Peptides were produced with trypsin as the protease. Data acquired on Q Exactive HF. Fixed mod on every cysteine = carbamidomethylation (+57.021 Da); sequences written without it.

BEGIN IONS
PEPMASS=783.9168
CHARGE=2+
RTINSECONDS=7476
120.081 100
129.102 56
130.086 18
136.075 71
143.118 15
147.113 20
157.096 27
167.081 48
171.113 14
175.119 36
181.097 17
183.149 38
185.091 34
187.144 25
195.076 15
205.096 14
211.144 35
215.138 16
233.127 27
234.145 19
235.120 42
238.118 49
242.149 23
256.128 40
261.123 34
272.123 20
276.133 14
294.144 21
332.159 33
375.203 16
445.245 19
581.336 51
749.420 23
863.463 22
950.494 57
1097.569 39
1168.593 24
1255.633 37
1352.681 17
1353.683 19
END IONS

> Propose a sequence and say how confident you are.
LTPSAFSNYNIALR
Confidence: secure, 99%
Other candidates: n/a

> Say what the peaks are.
175.119 (y1); 749.420 (y6); 863.463 (y7); 950.494 (y8); 1097.569 (y9); 1168.593 (y10); 1255.633 (y11); 1352.681 (y12); 215.138 (b2); 187.144 (a2); 238.118 (PSA-H2O internal); 256.128 (PSA internal); 120.081 (immonium F); 136.075 (immonium Y); 1353.683 (y12 M+1)

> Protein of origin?
FliZ protein (fliZ, B4EYK2, Proteus mirabilis), residues 144 to 157.

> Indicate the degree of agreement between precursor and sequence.
Referenced to the computed m/z of 783.9174, the error is -0.7 ppm.

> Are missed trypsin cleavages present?
It has none.

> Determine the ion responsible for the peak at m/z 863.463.
m/z 863.463 corresponds to y7, i.e. the last 7 residues (NYNIALR), charge 1+.